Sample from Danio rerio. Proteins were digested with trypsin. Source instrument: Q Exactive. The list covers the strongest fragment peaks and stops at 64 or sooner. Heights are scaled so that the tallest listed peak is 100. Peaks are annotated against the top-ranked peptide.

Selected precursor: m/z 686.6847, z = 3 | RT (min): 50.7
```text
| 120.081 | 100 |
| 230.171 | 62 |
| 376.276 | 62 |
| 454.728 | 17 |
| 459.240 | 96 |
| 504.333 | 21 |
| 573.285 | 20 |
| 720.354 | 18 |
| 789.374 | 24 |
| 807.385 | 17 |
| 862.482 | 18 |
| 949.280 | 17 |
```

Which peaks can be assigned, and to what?
376.276 → y1+
504.333 → y2+
862.482 → y5+
459.240 → b3+
573.285 → b5+
720.354 → b6+
807.385 → b7+
789.374 → b7-H2O+
120.081 → F immonium
230.171 → whole tag

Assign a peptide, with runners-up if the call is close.
(+229.16)-GGN(+0.98)GGFSFELTEQQK(+229.16) (0.95)

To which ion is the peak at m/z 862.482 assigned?
You are looking at y5+ at m/z 862.482, which corresponds to the last 5 residues (TEQQK), charge 1+.